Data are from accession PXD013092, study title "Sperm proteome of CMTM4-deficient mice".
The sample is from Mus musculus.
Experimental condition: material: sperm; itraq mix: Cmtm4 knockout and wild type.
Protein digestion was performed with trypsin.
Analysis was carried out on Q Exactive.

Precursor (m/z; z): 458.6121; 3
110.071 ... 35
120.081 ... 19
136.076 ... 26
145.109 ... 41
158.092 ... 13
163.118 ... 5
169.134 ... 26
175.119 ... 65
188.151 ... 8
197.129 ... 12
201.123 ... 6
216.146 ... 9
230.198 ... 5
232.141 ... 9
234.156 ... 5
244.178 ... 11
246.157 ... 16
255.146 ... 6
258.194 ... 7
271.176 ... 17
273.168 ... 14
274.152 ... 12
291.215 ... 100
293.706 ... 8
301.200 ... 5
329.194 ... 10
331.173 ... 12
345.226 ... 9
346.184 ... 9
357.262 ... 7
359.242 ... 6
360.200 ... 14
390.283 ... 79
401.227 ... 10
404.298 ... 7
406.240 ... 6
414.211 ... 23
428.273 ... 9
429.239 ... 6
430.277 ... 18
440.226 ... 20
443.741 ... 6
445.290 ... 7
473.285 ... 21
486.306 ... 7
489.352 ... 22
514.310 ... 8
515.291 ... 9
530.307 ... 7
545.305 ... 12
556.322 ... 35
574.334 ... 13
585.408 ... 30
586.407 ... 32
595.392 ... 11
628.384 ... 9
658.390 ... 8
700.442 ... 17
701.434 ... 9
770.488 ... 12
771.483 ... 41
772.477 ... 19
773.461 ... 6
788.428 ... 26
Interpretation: [iTRAQ4plex]-QSLTVDPVVK[iTRAQ4plex]
Match probability: 0.99
Also possible: none in contention
Formula: C56[13C]6H108N14[15N]2O18 | Monoisotopic mass: 1372.8170 Da | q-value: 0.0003 | Protein match: Heat shock 70 kDa protein 4 (Hspa4, Q61316) | Species: Mus musculus | Measured neutral mass: 1372.814 Da
Interpreted peaks:
tag ion	145.109
b1+	273.168
y1+	291.215
y4++	293.706
b2+	360.200
y2+	390.283
a3+	445.290
b3+	473.285
y3+	489.352
b4-H2O+	556.322
b4+	574.334
y4+	586.407
y5+	701.434
b6+	788.428